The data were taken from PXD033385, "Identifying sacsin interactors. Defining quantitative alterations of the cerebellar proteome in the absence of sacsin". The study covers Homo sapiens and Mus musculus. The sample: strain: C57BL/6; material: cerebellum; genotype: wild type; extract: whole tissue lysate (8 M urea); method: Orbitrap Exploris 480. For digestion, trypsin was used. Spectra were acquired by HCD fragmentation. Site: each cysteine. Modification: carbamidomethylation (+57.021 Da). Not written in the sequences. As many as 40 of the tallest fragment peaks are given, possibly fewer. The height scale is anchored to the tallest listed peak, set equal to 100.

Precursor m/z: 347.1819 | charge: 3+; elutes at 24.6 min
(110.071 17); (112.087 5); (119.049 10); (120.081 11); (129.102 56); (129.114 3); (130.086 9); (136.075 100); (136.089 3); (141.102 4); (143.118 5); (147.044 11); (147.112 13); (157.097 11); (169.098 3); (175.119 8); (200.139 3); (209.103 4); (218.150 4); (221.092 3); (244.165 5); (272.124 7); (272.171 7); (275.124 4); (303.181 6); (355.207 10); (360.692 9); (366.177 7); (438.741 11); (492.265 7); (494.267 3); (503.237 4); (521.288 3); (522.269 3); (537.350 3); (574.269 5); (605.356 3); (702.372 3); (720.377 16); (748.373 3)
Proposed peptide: YGVDLHHAK
Match confidence: 0.99
Modifications: none
Theoretical neutral mass: 1038.5247 Da
Explained intensity: 77%
Backbone bonds with an ion: 8 of 8
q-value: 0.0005
Measured neutral mass: 1038.524 Da
Cleavage: one end was not made by the enzyme
Labelled peaks:
m/z 147.11: y1
m/z 218.15: y2
m/z 355.21: y3
m/z 492.27: y4
m/z 605.36: y5
m/z 303.18: y5^2
m/z 720.38: y6
m/z 360.69: y6^2
m/z 438.74: y8^2
m/z 221.09: b2
m/z 129.10: y1-18
m/z 130.09: y1-17
m/z 200.14: y2-18
m/z 702.37: y6-18
m/z 157.10: int GV
m/z 209.10: int HA
m/z 272.12: int GVD
m/z 275.12: int HH
m/z 366.18: int DLH
m/z 503.24: int DLHH
m/z 110.07: imm(H)
m/z 136.08: imm(Y)